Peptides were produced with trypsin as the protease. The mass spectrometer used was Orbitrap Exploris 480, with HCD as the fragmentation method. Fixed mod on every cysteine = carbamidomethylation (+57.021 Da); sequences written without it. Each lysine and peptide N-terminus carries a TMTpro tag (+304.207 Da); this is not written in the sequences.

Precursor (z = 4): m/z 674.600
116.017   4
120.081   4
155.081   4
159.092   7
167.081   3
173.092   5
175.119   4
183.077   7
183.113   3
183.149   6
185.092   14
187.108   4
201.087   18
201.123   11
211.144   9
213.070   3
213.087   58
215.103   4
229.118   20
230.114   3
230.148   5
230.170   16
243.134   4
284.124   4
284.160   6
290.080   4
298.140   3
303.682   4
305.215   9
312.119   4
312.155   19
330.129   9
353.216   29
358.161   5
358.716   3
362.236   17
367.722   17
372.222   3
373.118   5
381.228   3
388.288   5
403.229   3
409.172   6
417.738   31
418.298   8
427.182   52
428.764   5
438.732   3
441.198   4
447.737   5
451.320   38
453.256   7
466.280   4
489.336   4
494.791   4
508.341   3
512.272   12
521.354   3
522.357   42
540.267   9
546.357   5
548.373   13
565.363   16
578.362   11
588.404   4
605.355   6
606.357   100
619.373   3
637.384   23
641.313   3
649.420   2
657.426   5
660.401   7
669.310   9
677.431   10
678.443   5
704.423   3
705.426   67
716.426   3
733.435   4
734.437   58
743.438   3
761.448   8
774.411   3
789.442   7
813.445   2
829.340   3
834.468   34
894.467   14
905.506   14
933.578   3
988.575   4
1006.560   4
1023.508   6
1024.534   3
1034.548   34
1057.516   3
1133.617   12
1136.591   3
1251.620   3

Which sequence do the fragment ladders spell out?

Precursor m/z 674.600 at 4+ works out to 2694.371 Da neutral mass.

We read the y series from the C-terminus, starting from water plus a proton (19.018):
y1 451.320: +432.302 = K(+304.21)
y2 522.357: +71.037 = A
y3 637.384: +115.027 = D
y4 734.437: +97.053 = P
y5 894.467: +160.030 = C(+57.02)
y6 1023.508: +129.041 = E
y7 1136.591: +113.083 = L/I
y8 1251.620: +115.029 = D
The whole peptide (MH+) lies 1443.76 above the last y ion, matching residues not identified by this step

b ladder (N-terminus first), start = proton (1.007):
b1 362.236: +361.229 = G with the terminal +304.21
b3 606.357: +244.121 = a gap that could be F + P, or L/I + M
b4 705.426: +99.069 = V
b5 834.468: +129.042 = E
b6 905.506: +71.038 = A
b7 1034.548: +129.042 = E
b8 1133.617: +99.069 = V

Across the two ladders, b 1133.617 to the complement of y 1251.620: 311.15 = residues not identified by this step

From these steps alone: G[244.121 Da]VEAEV[311.15 Da]DLECPDAK. Each L may be isoleucine.

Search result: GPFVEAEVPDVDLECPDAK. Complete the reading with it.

244.121 = PF (calculated 244.121)
311.15 = PDV (calculated 311.148)
Its calculated mass is 2694.371 Da, and the precursor gives 2694.371.

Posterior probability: 99%
Annotation: 120.081 -> immonium F | 173.092 -> internal-EA-CO | 183.077 -> internal-EA-H2O | 185.092 -> internal-PD-CO | 187.108 -> internal-DV-CO | 201.087 -> internal-EA | 201.123 -> internal-VE-CO | 213.087 -> internal-PD | 215.103 -> internal-DV | 229.118 -> internal-VE | 243.134 -> internal-LE | 284.124 -> internal-PDA | 290.080 -> internal-EC | 305.215 -> whole tag | 312.119 -> internal-EAE-H2O | 312.155 -> internal-VPD | 330.129 -> internal-EAE | 358.161 -> internal-DLE | 358.716 -> y4-H2O(2+) | 362.236 -> b1 | 367.722 -> y4(2+) | 373.118 -> internal-CPD | 427.182 -> internal-PDVD | 438.732 -> y5-H2O(2+) | 441.198 -> internal-EVPD | 447.737 -> y5(2+) | 451.320 -> y1 | 522.357 -> y2 | 540.267 -> internal-PDVDL | 578.362 -> a3 | 606.357 -> b3 | 619.373 -> y3-H2O | 637.384 -> y3 | 669.310 -> internal-PDVDLE | 677.431 -> a4 | 705.426 -> b4 | 716.426 -> y4-H2O | 734.437 -> y4 | 834.468 -> b5 | 894.467 -> y5 | 905.506 -> b6 | 1023.508 -> y6 | 1034.548 -> b7 | 1133.617 -> b8 | 1136.591 -> y7 | 1251.620 -> y8